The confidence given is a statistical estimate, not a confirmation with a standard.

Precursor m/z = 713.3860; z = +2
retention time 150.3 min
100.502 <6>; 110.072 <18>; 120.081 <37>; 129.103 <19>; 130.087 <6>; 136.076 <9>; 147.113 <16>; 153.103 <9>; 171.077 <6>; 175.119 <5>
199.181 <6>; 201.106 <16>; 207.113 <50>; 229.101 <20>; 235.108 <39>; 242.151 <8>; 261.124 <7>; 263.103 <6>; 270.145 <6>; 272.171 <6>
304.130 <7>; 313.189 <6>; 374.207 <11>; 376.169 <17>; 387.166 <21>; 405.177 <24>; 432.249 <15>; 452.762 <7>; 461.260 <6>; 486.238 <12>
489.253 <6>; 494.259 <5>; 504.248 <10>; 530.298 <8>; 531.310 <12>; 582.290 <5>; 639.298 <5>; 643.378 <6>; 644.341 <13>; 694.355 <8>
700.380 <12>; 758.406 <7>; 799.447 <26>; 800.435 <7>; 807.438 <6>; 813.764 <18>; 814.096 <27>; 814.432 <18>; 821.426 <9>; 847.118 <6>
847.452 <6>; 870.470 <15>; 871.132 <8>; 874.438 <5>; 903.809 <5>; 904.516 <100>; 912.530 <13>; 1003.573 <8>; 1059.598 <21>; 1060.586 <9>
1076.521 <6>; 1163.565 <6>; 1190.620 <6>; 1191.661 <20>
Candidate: SFSTVPYIVGIN(deam)K, probability 95%
Formula: C67H104N14O20; Calculated monoisotopic mass: 1424.7551 Da; Precursor error: +1.6 ppm; Intensity explained: 47%; Backbone bonds with an ion: 6 of 12; Protein's organism: Mus musculus; Stretches of unproven order: S1-F2, S3-T4, P6-I8, G10-N12
Fragment ions: 120.081: imm F, 129.103: y_1-H2O+, 130.087: y_1-NH3+, 136.076: imm Y, 147.113: y_1+, 207.113: a_2+, 235.108: b_2+, 261.124: internal-PY, 304.130: b_3-H2O+, 374.207: internal-PYI, 405.177: b_4-H2O+, 432.249: y_4+, 452.762: y_8++, 504.248: b_5-H2O+, 530.298: internal-PYIVG, 531.310: y_5+, 643.378: internal-PYIVGI, 904.516: y_8+, 1003.573: y_9+, 1191.661: y_11+

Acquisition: The sample is from Mus musculus. Sample conditions: material: primary hepatocytes; genotype: liver-specific Cluh knockout. Peptides were generated by digestion with trypsin. The fragmentation method was HCD, and the measurements were made on Q Exactive.